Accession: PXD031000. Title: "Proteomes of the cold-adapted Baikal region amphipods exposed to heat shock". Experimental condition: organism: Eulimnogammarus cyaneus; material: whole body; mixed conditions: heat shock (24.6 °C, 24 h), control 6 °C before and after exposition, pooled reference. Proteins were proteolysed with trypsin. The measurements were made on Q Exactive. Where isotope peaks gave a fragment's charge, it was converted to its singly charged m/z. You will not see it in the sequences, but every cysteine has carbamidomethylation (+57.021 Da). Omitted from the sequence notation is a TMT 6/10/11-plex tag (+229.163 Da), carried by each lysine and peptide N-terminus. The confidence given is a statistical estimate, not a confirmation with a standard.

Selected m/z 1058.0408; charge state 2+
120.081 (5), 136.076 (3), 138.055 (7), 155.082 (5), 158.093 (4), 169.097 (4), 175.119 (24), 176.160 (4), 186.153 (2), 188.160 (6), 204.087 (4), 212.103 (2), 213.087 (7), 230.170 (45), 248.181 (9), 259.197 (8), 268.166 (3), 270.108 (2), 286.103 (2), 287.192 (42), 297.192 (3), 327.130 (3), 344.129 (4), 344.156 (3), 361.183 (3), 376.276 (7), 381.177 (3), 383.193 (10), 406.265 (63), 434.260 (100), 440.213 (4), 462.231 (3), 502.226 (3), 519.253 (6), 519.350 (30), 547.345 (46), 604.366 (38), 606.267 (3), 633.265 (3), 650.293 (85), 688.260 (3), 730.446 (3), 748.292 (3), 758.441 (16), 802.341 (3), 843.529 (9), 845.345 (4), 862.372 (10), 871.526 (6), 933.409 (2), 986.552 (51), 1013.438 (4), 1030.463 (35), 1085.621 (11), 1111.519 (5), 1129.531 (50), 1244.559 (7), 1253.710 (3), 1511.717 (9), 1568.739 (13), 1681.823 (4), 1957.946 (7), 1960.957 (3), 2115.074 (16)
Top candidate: GFIGPGIDVPAPDMGTGER
P(correct): 0.99
Mods: only the fixed ones
Molecular formula: C90[13C]4H148N23[15N]O29S
Matched intensity: 92%
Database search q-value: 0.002
Neutral mass: 2114.067 Da
Peak annotations:
120.08 imm F
155.08 internal GP
158.09 y1-NH3
169.10 internal PA
175.12 y1
212.10 internal GPG
213.09 internal PD
230.17 whole tag
259.20 a1
268.17 internal IGP
287.19 b1
344.13 internal PDM
344.16 y3-NH3
361.18 y3
381.18 internal PAPD
383.19 internal PGID
406.27 a2
434.26 b2
462.23 y4
502.23 y5-NH3
519.25 y5
519.35 a3
547.35 b3
604.37 b4
633.27 y6-NH3
650.29 y6
730.45 a6
748.29 y7-NH3
758.44 b6
843.53 a7
845.35 y8-NH3
862.37 y8
871.53 b7
933.41 y9
986.55 b8
1013.44 y10-NH3
1030.46 y10
1085.62 b9
1111.52 y11-H2O
1129.53 y11
1244.56 y12
1253.71 b11
1511.72 y15
1568.74 y16
1681.82 y17
2115.07 precursor